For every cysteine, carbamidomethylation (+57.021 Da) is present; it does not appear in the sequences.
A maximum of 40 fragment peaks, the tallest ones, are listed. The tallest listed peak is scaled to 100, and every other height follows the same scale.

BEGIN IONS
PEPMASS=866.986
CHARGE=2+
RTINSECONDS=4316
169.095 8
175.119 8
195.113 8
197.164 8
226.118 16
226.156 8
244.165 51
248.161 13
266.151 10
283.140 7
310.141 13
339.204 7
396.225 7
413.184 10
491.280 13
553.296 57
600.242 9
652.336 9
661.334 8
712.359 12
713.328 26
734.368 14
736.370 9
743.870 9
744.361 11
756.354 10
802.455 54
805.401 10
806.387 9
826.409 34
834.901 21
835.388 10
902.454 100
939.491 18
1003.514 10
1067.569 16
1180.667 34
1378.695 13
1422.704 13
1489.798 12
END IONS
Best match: KILPYSHDLIPPDPK
Confidence: 0.90
Theoretical neutral mass: 1731.9560 Da; Measured neutral mass: 1731.957 Da
Annotation:
226.156,y2-H2O
244.165,y2
310.141,internal-PPD
553.296,y5
600.242,internal-PYSHD
1180.667,b10
1378.695,y12
1489.798,b13

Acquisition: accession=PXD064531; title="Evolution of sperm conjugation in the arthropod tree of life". The sample: organism: Cuerna striata; material: spermatostyles (pooled from several males); extract: SDS-PAGE gel slice, in-gel tryptic digest; fraction: gel slice 2. The protease here was trypsin. MS instrument: Orbitrap Fusion Lumos.